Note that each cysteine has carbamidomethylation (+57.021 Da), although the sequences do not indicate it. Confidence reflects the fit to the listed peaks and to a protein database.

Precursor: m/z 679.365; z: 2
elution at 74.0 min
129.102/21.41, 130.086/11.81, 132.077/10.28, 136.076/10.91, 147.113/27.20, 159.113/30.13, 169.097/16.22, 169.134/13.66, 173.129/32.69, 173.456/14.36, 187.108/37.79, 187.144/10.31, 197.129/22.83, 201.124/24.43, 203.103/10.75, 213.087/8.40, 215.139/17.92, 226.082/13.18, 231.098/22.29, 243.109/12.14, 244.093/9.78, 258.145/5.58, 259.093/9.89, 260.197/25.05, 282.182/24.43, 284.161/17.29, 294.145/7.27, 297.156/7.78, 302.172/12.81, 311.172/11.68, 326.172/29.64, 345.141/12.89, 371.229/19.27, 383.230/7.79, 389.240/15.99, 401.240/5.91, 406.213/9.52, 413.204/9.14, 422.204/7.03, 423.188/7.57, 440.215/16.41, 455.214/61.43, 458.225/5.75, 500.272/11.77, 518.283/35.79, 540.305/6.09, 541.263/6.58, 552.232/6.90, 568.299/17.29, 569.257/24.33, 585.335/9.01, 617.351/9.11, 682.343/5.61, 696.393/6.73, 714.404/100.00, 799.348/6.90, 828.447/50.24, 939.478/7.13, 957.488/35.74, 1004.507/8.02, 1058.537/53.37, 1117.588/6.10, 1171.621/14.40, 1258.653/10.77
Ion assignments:
129.102: y1-H2O
130.086: y1-NH3
147.113: y1
159.113: a2
169.097: b2-H2O
169.134: internal-PV-CO
173.129: internal-SL-CO
187.108: b2
187.144: internal-LT-CO
197.129: internal-PV
201.124: internal-SL
203.103: internal-TE-CO
213.087: internal-TE-H2O
215.139: internal-LT
226.082: internal-EN-H2O
231.098: internal-TE
244.093: internal-EN
259.093: internal-EE
260.197: y2
282.182: b3-H2O
284.161: internal-SLT-H2O
302.172: internal-SLT
311.172: internal-NPV
326.172: internal-PVE
345.141: internal-TEN
371.229: y3-H2O
383.230: b4-H2O
389.240: y3
401.240: b4
406.213: y7-NH3++
440.215: internal-ENPV
455.214: internal-PVEE
458.225: internal-LTEN
500.272: y4-H2O
518.283: y4
568.299: internal-PVEEI
617.351: y5
696.393: y6-H2O
714.404: y6
828.447: y7
939.478: y8-H2O
957.488: y8
1058.537: y9
1171.621: y10
1258.653: y11
Proposed sequence: VSLTENPVEEIK (prob. 99%)
PTMs: none | Chemical formula: C59H100N14O22 | Organism: Fusobacterium nucleatum | Neutral mass: 1356.715 Da | Stretches of unproven order: none

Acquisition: The biological source of the sample is Fusobacterium nucleatum subsp. nucleatum ATCC 23726. The enzyme used for digestion was trypsin. Fragmentation: HCD; instrument: Orbitrap Fusion.